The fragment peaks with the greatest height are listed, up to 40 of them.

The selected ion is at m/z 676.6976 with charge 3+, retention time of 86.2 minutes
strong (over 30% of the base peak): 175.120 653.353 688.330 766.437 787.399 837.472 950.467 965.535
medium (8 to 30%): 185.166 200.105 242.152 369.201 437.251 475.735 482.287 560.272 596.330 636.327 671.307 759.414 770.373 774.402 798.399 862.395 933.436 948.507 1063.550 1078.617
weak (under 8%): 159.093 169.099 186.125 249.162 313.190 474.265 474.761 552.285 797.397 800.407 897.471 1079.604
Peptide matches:
* DSTK(cam)AQVYIQAIGNLGHR: uncertain, 55%
* (cam)-DSTKAQVYIQAIGNLGHR: outside chance, 10%
* D(cam)STKAQVYIQAIGNLGHR: outside chance, 5%
* other: outside chance, 30%
Neutral mass: 2027.071 Da
Peaks accounted for (top candidate): 175.12 = y_1+, 200.11 = internal AQ, 242.15 = internal IQ, 313.19 = internal IQA, 369.20 = y_3+, 474.76 = y_9-NH3++, 475.74 = b_8++, 482.29 = y_4+, 560.27 = b_5+, 596.33 = y_5+, 636.33 = y_6-NH3+, 653.35 = y_6+, 671.31 = b_6-NH3+, 688.33 = b_6+, 766.44 = y_7+, 770.37 = b_7-NH3+, 787.40 = b_7+, 837.47 = y_8+, 933.44 = b_8-NH3+, 948.51 = y_9-NH3+, 950.47 = b_8+, 965.54 = y_9+, 1063.55 = b_9+, 1078.62 = y_10+

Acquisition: Sample from Bombyx mori. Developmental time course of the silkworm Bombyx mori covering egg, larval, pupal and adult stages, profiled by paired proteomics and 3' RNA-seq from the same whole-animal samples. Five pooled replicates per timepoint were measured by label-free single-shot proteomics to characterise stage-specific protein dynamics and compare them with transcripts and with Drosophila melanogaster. Conditions of this sample: material: whole animal; time: egg, freshly laid (white); stage: egg. Proteolytic enzyme: trypsin. MS instrument: Orbitrap Exploris 480 | fragmentation: HCD.